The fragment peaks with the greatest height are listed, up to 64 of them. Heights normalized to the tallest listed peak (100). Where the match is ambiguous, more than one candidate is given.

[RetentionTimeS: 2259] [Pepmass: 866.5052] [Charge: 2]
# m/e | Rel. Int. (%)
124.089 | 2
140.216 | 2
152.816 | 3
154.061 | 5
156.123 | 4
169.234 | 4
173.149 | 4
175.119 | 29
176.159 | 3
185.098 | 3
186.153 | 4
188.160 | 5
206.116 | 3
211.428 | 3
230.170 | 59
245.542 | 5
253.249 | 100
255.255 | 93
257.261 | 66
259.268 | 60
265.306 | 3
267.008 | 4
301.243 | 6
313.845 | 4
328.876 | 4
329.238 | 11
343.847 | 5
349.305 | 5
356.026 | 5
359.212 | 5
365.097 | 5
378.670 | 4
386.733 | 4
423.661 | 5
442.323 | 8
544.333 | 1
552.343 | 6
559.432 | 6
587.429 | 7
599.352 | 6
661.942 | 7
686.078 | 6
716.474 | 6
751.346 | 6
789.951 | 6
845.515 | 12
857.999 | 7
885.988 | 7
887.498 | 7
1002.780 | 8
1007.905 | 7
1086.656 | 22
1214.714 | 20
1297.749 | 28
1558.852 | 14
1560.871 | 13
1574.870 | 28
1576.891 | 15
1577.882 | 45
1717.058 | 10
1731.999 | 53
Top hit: [+229.1629]-K[+229.1629]EELQQTIER
Reliability: confident
Next best: -
Modifications: a TMT 6/10/11-plex tag on the N-terminus and a TMT 6/10/11-plex tag on K1 | Molecular formula: C69[13C]8H132N18[15N]2O24 | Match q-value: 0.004 | Source protein: Thioredoxin h (trxh, Q9AR82) | Taxon: Pisum sativum | Measured neutral mass: 1730.996 Da
Fragment assignments:
- y1 +R, 175.119
- y7, 887.498
- b1 +[+229.1629]-K[+229.1629], 587.429
- b2 +E, 716.474
- b3 +E, 845.515
- b5 +LQ, 1086.656
- b6 +Q, 1214.714
- b6-NH3^2+, 599.352
- b7-H2O, 1297.749
- a1, 559.432
- parent-NH3^2+, 857.999
- parent, 1731.999
- cleaved tag, 230.170

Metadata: Species sampled: Lathyrus oleraceus subsp. oleraceus. The digest was prepared with trypsin. Tandem mass spectra were obtained on Q Exactive.